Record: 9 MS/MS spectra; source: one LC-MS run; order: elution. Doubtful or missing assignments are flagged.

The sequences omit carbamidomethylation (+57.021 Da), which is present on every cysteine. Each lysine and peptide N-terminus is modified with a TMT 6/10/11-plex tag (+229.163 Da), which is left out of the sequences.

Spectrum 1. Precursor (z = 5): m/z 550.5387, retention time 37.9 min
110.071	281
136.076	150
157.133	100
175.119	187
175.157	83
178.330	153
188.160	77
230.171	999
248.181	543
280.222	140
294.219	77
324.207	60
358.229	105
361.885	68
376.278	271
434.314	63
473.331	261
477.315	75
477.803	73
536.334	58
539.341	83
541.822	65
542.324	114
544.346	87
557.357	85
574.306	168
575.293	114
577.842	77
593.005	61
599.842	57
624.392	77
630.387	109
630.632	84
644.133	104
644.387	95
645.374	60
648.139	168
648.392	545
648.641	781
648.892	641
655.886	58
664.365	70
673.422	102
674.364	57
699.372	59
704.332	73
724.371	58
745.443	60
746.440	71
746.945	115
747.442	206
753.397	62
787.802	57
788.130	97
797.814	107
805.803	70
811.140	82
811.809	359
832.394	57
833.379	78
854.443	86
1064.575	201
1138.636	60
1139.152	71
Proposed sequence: QTDEEKEELKKPK via the M+1 peak (85%)
Annotated peaks: 230.171 tag ion, 358.229 b1, 376.278 y1, 434.314 y5(3+), 473.331 y2, 574.306 b3, 724.371 b8(2+), 832.394 b5

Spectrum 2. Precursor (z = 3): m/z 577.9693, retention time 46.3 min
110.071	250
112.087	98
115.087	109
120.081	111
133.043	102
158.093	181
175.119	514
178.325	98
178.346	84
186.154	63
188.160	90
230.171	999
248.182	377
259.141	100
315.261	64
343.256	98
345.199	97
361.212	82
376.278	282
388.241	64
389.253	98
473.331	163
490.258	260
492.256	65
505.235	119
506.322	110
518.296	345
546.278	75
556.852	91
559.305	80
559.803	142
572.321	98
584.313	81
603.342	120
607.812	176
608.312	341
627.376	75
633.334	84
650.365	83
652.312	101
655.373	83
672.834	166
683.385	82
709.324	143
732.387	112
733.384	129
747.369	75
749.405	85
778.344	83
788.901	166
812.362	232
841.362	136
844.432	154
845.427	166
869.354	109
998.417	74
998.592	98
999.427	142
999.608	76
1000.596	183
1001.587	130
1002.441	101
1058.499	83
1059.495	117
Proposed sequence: MELERPGGN[Deamidated]EITR (99%)
Error: +2.1 ppm
Annotated peaks: 112.087 R-NH3 immonium, 158.093 y1-NH3, 175.119 y1, 230.171 tag ion, 259.141 y2-NH3, 361.212 b1, 389.253 y3, 490.258 b2, 492.256 y9-NH3(2+), 518.296 y4, 603.342 b3, 607.812 b9(2+), 633.334 y5, 732.387 b4, 747.369 y7, 844.432 y8

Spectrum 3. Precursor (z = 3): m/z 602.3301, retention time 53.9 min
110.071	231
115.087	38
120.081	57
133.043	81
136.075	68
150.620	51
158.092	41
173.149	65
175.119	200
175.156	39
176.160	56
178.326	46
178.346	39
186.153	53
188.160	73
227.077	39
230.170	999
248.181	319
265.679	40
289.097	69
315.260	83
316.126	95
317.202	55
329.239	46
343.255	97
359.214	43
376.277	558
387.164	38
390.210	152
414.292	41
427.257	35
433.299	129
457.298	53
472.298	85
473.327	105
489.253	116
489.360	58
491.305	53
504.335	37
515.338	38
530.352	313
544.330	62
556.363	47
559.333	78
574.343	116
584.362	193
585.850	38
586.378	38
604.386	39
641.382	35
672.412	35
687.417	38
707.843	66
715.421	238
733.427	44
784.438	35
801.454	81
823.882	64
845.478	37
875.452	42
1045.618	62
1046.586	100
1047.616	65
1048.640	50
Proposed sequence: DGSLICQAAEPGK via the M+1 peak (99%)
Annotated peaks: 133.043 C(cam) immonium, 230.170 tag ion, 265.679 y3(2+), 317.202 a1, 376.277 y1, 433.299 y2, 489.253 b3, 530.352 y3, 641.382 y4-H2O, 715.421 b5, 784.438 y6-NH3, 875.452 b6

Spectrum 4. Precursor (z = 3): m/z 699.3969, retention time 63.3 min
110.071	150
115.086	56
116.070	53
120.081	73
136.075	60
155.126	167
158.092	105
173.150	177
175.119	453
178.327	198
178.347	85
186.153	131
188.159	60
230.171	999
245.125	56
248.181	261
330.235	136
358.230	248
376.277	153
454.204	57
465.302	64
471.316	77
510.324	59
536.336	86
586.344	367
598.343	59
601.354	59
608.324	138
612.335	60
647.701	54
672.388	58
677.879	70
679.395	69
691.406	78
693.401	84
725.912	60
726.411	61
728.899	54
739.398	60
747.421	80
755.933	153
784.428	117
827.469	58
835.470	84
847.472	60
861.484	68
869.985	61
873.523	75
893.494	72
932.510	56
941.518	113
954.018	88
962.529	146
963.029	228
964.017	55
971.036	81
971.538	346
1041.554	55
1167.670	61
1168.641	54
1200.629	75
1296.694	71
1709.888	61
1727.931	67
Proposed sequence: QLDEKEALVSQLSR and a sodium ion in place of a proton (+21.982 Da), position not fixed by the fragments (90%)
Annotated peaks: 158.092 y1-NH3, 175.119 y1, 230.171 tag ion, 245.125 y2-NH3, 330.235 a1, 358.230 b1, 471.316 b2, 586.344 b3, 612.335 b6(2+), 691.406 y10(2+), 693.401 precursor-H2O(3+), 747.421 y11-NH3(2+), 755.933 y11(2+), 861.484 b11(2+), 869.985 y13(2+), 873.523 y8

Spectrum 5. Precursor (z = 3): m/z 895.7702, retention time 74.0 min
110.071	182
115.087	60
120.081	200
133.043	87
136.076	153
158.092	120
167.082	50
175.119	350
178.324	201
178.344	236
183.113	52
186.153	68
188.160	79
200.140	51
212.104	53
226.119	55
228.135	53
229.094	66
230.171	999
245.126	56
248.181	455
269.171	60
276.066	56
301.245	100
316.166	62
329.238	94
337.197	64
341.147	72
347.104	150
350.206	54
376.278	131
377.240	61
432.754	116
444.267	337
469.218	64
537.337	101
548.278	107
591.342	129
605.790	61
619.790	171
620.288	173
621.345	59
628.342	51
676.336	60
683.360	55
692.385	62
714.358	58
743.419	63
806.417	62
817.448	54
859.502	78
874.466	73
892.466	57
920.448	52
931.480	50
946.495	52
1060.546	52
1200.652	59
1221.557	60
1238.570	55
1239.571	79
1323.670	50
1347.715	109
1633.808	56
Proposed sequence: FRECNMGNLICDAMINNNLR via the M+1 peak (75%)
Annotated peaks: 120.081 F immonium, 133.043 C(cam) immonium, 158.092 y1-NH3, 175.119 y1, 230.171 tag ion, 377.240 b1, 619.790 b8(2+), 620.288 b8(2+) 13C, 676.336 b9(2+), 743.419 y6, 874.466 y7, 1060.546 y9, 1221.557 b8-NH3, 1238.570 b8, 1239.571 b8 13C

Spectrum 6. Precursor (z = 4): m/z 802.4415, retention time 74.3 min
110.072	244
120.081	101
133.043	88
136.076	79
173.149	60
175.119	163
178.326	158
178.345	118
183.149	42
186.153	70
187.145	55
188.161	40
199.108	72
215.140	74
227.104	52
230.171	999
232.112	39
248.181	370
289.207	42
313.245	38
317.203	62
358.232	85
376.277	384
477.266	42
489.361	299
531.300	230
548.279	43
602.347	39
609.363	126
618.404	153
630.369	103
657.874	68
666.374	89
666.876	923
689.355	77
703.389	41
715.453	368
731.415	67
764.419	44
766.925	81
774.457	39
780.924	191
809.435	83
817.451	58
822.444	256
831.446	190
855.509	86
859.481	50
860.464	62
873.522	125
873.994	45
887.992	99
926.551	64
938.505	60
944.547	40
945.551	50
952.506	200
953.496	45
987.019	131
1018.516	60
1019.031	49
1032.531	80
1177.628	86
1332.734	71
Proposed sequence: SVDVTEKDPMTLECVVAGTPELK via the M+1 peak (99%)
Annotated peaks: 133.043 C(cam) immonium, 187.145 int. TL-CO, 199.108 int. TP, 215.140 int. TL, 227.104 int. PE, 230.171 tag ion, 289.207 a1, 317.203 b1, 358.232 y4(2+), 376.277 y1, 489.361 y2, 531.300 b3, 609.363 b7(2+), 618.404 y3, 630.369 b4, 657.874 b8-H2O(2+), 666.876 b8(2+), 703.389 int. TEKD, 715.453 y4, 731.415 b5, 764.419 y12-NH3(2+), 780.924 b10(2+), 822.444 b11-H2O(2+), 831.446 b11(2+), 855.509 y6-H2O, 860.464 b6, 873.522 y6, 887.992 b12(2+), 926.551 y7-H2O, 952.506 b13(2+), 1032.531 b14(2+), 1332.734 b8

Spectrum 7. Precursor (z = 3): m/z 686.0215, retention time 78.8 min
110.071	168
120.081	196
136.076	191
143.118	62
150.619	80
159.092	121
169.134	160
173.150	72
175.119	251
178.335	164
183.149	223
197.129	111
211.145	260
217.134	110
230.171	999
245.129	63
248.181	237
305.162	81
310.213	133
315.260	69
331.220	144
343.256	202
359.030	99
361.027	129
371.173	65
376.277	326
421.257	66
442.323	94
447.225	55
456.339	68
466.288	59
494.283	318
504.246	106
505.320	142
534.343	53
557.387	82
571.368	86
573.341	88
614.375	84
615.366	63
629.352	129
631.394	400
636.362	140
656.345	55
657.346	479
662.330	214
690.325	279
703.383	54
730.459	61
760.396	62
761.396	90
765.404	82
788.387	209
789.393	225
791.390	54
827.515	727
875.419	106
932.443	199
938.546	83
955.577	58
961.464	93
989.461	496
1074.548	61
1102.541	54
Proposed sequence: GCGWVPFGSLEMEK via the M+1 peak (99%)
Annotated peaks: 120.081 F immonium, 159.092 W immonium, 230.171 tag ion, 376.277 y1, 447.225 b2, 504.246 b3, 505.320 y2, 636.362 y3, 662.330 a4, 690.325 b4, 761.396 a5, 765.404 y4, 789.393 b5

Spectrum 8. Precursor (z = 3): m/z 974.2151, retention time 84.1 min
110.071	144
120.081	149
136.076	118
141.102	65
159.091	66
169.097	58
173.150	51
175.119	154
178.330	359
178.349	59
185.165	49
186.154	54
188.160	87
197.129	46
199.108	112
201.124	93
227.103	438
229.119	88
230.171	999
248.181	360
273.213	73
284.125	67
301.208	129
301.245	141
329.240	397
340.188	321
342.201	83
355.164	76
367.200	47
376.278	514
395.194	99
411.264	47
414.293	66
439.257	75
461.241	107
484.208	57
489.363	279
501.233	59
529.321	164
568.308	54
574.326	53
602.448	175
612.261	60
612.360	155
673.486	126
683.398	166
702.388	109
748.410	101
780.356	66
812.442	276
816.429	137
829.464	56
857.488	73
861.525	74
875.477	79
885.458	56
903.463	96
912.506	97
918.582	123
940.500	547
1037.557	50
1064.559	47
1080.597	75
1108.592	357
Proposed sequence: VPGEAEQPAPELVEVEVGSTALLK (99%)
Error: +0.8 ppm
Annotated peaks: 230.171 tag ion, 284.125 int. PGE, 301.245 a1, 329.240 b1, 340.188 int. PEL, 355.164 int. EQP, 376.278 y1, 395.194 int. PAPE, 439.257 int. PELV, 484.208 int. PGEAE, 489.363 y2, 602.448 y3, 612.360 b4, 673.486 y4, 683.398 b5, 812.442 b6, 912.506 a7, 918.582 y7, 940.500 b7, 1037.557 b8, 1080.597 a9, 1108.592 b9

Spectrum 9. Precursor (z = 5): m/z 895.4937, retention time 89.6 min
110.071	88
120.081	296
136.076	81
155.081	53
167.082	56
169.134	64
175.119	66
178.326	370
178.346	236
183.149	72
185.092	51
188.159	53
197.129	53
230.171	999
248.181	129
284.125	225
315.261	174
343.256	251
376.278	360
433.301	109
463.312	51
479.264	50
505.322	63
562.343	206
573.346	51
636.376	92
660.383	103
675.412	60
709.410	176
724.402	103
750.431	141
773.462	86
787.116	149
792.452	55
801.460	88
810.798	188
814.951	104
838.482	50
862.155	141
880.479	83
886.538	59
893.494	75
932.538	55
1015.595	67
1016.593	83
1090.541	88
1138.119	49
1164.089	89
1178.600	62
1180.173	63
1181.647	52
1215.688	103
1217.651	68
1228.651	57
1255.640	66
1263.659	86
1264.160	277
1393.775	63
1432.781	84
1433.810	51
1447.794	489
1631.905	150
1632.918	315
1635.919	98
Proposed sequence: VNVKNEEIDEMIKEAPGPINFTVFLTM[Oxidation]FGEK via the M+1 peak (65%); else VNVKNEEIDEMIKEAP[Oxidation]GPINFTVFLTMFGEK via the M+1 peak (20%)
Positional isomers that this scan does not fully resolve.
Annotated peaks, taking the likeliest candidate: 120.081 F immonium, 230.171 tag ion, 376.278 y1, 479.264 int. PGPIN, 505.322 y2, 562.343 y3, 636.376 b7(2+), 709.410 y4, 750.431 b9(2+), 787.116 b14(3+), 792.452 y5-CH4SO, 810.798 b15(3+), 814.951 b10(2+), 862.155 b17(3+), 880.479 b11(2+), 893.494 y6-CH4SO, 1180.173 b14(2+), 1215.688 b15(2+), 1217.651 y8

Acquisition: The sample was sourced from Homo sapiens. Lower extremity artery tissue from amputations; proteins digested and TMT6-labelled, pooled, analysed by LC-MS/MS on a TripleTOF 5600 with a 95 min gradient, two repeat injections. Sample conditions: material: lower extremity artery. Proteolytic enzyme: trypsin. Instrument and fragmentation method: TripleTOF 5600, HCD.